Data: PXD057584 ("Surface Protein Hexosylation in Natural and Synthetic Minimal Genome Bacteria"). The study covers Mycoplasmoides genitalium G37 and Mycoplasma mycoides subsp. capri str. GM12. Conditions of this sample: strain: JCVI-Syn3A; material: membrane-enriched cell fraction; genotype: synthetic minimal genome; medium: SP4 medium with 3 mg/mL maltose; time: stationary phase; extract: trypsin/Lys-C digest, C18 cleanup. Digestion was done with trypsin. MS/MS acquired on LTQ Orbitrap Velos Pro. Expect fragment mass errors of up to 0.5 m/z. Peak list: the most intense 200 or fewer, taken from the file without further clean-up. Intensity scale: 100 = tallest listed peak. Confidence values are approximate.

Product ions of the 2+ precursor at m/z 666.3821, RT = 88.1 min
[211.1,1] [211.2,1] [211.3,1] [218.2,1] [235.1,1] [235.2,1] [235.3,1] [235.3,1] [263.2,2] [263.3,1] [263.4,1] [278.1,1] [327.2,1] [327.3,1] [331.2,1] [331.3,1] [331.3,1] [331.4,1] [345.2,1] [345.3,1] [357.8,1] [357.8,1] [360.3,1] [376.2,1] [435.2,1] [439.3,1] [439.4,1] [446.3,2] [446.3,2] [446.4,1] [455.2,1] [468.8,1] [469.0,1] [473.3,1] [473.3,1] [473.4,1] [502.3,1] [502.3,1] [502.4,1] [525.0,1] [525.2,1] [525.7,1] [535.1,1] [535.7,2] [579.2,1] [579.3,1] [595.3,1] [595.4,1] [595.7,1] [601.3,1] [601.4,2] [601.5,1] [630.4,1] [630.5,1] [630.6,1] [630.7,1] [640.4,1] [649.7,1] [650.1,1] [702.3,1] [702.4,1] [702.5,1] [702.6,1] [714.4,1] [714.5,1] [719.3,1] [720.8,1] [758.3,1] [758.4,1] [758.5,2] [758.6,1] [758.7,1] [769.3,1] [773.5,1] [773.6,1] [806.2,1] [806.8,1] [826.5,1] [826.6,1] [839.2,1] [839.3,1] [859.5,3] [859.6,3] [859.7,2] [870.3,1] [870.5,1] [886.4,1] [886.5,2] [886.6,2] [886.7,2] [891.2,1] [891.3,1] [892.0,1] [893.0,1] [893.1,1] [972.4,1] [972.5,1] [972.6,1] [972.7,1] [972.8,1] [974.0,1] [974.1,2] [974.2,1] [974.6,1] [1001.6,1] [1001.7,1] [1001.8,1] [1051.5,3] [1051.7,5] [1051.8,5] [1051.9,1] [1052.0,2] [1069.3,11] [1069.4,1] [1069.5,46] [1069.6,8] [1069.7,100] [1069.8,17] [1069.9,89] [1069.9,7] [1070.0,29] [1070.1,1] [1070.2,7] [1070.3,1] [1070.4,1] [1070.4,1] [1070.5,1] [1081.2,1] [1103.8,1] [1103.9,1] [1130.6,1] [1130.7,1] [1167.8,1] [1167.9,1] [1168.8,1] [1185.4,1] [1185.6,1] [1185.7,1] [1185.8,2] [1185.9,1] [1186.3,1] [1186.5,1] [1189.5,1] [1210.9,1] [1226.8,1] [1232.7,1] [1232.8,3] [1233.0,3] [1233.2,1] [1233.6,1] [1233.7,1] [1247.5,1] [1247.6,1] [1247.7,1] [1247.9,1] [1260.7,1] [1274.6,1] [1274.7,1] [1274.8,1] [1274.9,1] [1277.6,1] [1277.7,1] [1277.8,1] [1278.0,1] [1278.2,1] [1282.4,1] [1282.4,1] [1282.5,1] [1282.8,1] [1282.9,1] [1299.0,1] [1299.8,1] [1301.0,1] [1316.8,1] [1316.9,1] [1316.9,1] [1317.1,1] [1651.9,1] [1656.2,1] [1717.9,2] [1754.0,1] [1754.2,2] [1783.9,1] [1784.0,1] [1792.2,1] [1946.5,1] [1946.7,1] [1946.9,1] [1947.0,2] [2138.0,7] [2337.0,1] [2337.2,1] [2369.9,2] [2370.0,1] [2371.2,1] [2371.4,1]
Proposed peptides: {"VYPLTQALDLAK": "very likely, 90%"}
Modified residues: none
Calculated mass: 1330.7497 Da
Bond coverage: 5 of 11
Source protein: Large ribosomal subunit protein uL1 (rplA, Q6MRY7)
Observed mass: 1330.750 Da
Residues the ladder does not order: P3-L4, T5-L8, D9-A11
Ions assigned: y8 at 859.6 | y10 at 1069.7 | y10++ at 535.7 | y11 at 1233.0 | b8 at 886.6 | b11 at 1185.8 | y10-H2O at 1051.7